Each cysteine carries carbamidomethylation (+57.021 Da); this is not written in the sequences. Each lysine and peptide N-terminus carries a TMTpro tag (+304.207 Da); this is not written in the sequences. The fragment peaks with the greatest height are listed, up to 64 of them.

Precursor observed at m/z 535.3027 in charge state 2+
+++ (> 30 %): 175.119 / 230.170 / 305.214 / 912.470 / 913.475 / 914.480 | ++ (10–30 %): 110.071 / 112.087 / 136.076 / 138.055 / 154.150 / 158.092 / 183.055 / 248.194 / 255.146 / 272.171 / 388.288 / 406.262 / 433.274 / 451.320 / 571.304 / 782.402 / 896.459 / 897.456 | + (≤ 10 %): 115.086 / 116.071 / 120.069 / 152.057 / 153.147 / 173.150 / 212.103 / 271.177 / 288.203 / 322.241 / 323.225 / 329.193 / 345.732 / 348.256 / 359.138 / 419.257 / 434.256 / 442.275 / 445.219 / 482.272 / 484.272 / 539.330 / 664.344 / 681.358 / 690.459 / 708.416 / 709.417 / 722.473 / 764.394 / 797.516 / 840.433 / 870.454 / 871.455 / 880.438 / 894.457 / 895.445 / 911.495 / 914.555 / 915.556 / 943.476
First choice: TMGSTIR
Conf.: 0.95
Lower-ranked matches: nothing close
Cleavages seen: 4 of 6
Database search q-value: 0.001
Protein's organism: Homo sapiens
Peak assignments:
175.119,y(1)
288.203,y(2)
664.344,y(6)
406.262,b(1)
681.358,b(4)
782.402,b(5)
158.092,y(1)-NH3
271.177,y(2)-NH3
764.394,b(5)-H2O
112.087,Imm-R-NH3
305.214,tag ion

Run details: Taxon: Homo sapiens. Cleaved with trypsin. Instrument and fragmentation method: Orbitrap Exploris 480, HCD.